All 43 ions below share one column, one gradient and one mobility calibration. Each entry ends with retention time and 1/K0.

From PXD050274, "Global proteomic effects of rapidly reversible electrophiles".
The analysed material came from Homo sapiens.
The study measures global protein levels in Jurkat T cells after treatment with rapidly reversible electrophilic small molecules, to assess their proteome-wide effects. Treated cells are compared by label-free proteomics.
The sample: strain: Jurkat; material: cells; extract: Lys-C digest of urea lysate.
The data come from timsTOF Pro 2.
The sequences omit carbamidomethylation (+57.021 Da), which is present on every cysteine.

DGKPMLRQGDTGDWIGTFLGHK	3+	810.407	37.5	1.003
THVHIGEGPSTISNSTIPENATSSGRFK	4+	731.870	25.5	0.939
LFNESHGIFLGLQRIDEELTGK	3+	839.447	44.9	1.037
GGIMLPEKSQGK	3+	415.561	21.8	0.738
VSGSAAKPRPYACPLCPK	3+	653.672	20.4	0.919
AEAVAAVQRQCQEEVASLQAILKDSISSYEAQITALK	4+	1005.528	53.2	1.148
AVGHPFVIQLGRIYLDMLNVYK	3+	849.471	49.9	1.053
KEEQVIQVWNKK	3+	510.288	23.2	0.797
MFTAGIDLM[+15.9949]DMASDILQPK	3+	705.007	54.7	0.913
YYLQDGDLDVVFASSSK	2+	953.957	40.4	1.121
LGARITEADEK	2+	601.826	18.1	0.897
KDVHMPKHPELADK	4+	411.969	17.3	0.741
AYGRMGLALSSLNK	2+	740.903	30.0	1.039
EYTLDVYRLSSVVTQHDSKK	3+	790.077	33.9	0.986
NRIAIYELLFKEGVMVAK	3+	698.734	42.3	0.927
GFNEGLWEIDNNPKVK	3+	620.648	33.3	0.861
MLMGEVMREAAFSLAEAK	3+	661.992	44.6	0.912
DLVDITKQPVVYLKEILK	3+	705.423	47.5	0.939
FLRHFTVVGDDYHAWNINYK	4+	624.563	33.2	0.905
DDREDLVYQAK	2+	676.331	22.7	0.946
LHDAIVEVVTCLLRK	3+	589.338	44.2	0.869
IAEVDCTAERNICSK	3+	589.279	21.8	0.856
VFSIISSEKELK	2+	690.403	30.4	1.015
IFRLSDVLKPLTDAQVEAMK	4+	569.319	44.0	0.862
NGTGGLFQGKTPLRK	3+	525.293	25.1	0.800
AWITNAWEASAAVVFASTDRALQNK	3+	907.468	51.5	1.150
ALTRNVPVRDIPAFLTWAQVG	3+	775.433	44.7	0.870
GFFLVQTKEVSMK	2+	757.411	33.4	1.042
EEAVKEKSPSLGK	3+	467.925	15.3	0.742
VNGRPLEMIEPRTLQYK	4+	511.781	30.1	0.829
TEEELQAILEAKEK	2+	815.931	32.0	1.086
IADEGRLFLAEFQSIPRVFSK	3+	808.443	45.9	1.024
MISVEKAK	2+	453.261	17.1	0.788
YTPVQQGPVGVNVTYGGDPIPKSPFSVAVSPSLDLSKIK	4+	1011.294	42.4	1.154
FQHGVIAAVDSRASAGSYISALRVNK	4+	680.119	32.0	0.950
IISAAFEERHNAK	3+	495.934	20.1	0.794
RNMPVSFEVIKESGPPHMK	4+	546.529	28.7	0.816
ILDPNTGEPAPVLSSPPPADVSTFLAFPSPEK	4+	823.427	47.6	1.099
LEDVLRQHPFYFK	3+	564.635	32.2	0.855
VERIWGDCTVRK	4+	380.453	21.8	0.705
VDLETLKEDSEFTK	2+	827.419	31.7	1.084
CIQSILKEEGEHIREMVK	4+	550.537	35.3	0.762
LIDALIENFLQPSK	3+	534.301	49.5	0.820